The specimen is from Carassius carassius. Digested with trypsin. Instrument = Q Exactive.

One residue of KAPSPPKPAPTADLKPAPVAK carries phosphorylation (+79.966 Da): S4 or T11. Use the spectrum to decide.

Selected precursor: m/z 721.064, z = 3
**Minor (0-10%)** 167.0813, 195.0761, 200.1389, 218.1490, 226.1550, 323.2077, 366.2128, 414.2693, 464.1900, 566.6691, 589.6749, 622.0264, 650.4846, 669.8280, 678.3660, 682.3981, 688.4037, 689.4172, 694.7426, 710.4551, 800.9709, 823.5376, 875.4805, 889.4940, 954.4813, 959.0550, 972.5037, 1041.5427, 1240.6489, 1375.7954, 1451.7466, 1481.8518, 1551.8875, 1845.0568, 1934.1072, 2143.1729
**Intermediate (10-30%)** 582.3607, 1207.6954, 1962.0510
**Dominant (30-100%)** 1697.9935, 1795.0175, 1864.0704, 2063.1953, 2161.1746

S4 accounts for y12 at 1207.6954, y14 at 1375.7954 and y17 at 1697.9935, which T11 cannot do. The site is S4, that is, KAPS(ph)PPKPAPTADLKPAPVAK.

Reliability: 99%
What each peak is: 200.1389 is b2, 218.1490 is y2, 226.1550 is PK internal, 323.2077 is PPK internal, 366.2128 is b4-H3PO4, 414.2693 is y4, 464.1900 is b4, 582.3607 is y6, 669.8280 is b13(2+), 678.3660 is y20(3+), 688.4037 is y14(2+), 710.4551 is y7, 800.9709 is y16(2+), 823.5376 is y8, 954.4813 is b9, 959.0550 is b20-H3PO4(2+), 972.5037 is b19(2+), 1207.6954 is y12, 1240.6489 is b13-H3PO4, 1375.7954 is y14, 1451.7466 is b14, 1481.8518 is b15-H3PO4, 1697.9935 is y17, 1864.0704 is y19-H3PO4, 1962.0510 is y19, 2161.1746 is prec